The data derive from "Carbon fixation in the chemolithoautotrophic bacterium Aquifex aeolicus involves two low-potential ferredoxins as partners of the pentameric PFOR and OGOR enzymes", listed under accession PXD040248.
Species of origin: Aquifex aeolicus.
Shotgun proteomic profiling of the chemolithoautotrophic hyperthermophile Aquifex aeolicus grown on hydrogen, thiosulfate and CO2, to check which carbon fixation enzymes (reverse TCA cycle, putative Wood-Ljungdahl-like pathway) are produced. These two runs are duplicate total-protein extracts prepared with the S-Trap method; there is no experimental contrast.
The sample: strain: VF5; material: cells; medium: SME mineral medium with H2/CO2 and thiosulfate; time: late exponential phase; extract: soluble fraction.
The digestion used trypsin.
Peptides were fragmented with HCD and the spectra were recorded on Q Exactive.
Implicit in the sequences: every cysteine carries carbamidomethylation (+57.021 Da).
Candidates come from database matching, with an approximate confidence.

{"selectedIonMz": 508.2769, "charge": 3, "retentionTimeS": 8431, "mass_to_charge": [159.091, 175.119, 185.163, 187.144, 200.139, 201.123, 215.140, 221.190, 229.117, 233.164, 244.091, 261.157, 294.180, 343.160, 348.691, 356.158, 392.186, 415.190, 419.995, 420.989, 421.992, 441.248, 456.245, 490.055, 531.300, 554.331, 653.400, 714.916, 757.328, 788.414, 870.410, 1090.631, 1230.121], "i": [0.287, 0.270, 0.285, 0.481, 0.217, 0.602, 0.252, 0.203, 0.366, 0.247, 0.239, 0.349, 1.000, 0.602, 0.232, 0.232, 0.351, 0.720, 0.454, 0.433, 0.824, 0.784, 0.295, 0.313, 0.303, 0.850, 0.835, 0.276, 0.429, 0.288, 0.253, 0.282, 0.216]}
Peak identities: 294.18 (y(2) +FK) | 441.25 (y(3) +F) | 554.33 (y(4) +I) | 653.40 (y(5) +V) | 229.12 (b(2) +VE) | 343.16 (b(3) +N) | 456.25 (b(4) +L) | 757.33 (b(7) +GED) | 870.41 (b(8) +L) | 201.12 (a(2)) | 233.16 (internal IF-CO) | 244.09 (internal EN) | 261.16 (internal IF)
ID: VENLGEDLVIFFK, 99%
PTMs: none | Chemical formula: C72H111N15O21 | Theoretical neutral mass: 1521.8079 Da | Precursor error: +0.6 ppm | Backbone bonds with an ion: 8 of 12 | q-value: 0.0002 | Taxon: Aquifex aeolicus | Neutral mass: 1521.809 Da | Order not fixed by the main ion series: V1-E2, G5-D7, F12-K13